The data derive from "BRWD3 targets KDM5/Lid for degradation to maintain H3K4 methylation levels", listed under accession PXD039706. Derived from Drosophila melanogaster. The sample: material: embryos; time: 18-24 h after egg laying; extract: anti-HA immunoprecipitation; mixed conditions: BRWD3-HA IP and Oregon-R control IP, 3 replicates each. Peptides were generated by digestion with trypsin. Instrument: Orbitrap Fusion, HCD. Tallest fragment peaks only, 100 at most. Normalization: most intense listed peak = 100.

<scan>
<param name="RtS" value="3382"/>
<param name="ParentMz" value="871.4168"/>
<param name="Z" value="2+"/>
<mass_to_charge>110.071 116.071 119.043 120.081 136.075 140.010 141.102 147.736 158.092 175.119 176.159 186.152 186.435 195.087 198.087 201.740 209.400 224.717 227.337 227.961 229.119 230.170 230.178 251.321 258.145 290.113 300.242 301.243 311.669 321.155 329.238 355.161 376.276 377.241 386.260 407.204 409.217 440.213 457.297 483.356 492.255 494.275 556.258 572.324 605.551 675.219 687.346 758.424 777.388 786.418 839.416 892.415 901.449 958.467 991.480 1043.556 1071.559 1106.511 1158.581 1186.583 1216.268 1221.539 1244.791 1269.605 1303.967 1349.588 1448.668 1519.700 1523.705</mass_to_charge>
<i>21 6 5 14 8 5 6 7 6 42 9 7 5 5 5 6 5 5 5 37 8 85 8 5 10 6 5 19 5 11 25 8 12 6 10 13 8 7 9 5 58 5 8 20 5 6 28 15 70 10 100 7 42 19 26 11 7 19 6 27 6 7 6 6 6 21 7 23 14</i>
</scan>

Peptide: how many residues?
14 amino acid residues.

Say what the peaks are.
- 175.119: y1
- 409.217: y3
- 556.258: y4
- 329.238: b1
- 386.260: b2
- 457.297: b3
- 572.324: b4
- 687.346: b5
- 786.418: b6
- 901.449: b7
- 958.467: b8
- 1071.559: b9
- 1186.583: b10
- 158.092: y1-NH3
- 321.155: y2-NH3
- 492.255: y4-CH4SO
- 777.388: y7-CH4SO
- 892.415: y8-CH4SO
- 991.480: y9-CH4SO
- 1106.511: y10-CH4SO
- 1221.539: y11-CH4SO
- 1349.588: y13-CH4SO
- 301.243: a1
- 758.424: a6
- 1043.556: a9
- 1158.581: a10
- 839.416: parent-CH4SO++
- 136.075: Y immonium
- 230.170: whole tag

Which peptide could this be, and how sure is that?
  (+229.16)-VGADDVDGIDM(+15.99)AYR [very strong, 99%]

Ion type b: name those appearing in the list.
b1, b2, b3, b4, b5, b6, b7, b8, b9 and b10.

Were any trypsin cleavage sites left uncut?
No missed sites.

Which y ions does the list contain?
y1, y3 and y4.

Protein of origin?
Alanine--tRNA ligase, cytoplasmic (AlaRS, Q9VLM8), residues 282 to 295 (shared; other genes: 1).